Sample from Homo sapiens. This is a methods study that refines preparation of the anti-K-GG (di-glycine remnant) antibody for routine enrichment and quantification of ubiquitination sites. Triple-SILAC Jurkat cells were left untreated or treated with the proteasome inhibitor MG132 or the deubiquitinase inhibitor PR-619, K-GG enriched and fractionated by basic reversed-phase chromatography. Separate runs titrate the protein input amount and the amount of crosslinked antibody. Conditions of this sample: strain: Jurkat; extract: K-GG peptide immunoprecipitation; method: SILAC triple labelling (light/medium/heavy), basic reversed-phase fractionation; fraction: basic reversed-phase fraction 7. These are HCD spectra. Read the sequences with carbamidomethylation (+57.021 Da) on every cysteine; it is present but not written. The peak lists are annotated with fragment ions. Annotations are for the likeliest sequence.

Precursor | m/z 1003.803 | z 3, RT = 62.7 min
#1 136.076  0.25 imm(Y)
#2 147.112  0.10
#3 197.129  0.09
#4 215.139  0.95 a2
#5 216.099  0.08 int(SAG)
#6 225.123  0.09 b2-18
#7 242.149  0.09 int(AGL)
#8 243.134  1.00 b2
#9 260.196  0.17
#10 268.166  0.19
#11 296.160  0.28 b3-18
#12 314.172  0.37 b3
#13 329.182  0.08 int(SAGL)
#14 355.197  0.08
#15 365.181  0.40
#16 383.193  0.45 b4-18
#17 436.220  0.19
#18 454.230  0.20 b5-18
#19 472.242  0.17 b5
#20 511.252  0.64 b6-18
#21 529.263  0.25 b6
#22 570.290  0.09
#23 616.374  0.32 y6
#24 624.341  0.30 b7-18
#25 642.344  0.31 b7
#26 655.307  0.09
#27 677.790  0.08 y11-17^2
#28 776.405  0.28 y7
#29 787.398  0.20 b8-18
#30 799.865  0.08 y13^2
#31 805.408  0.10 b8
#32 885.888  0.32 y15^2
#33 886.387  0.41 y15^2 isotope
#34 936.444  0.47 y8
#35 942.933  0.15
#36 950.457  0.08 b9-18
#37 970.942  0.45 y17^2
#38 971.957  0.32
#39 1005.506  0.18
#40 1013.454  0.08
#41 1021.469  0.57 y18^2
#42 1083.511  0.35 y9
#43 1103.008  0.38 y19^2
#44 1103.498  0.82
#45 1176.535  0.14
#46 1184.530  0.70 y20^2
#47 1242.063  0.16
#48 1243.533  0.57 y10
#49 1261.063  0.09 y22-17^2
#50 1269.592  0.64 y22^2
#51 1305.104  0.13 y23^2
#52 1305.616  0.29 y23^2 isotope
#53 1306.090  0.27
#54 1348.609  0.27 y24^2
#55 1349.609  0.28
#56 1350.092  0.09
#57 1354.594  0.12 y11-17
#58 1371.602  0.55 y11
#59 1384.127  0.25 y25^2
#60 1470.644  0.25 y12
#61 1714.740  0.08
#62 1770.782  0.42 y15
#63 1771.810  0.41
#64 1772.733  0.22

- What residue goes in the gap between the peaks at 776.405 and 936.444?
  The residue matching the gap of 160.039 is cysteine (C) with carbamidomethylation, residue mass 160.031.

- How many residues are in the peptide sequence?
  Number of residues: 27.

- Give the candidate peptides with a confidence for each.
  ELASAGLYYTGIGDQVQCFCCGGKLKN (prob. 99%)

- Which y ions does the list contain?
  y6, y7, y8, y9, y10, y11, y12, y13, y15, y17, y18, y19, y20, y22, y23, y24 and y25.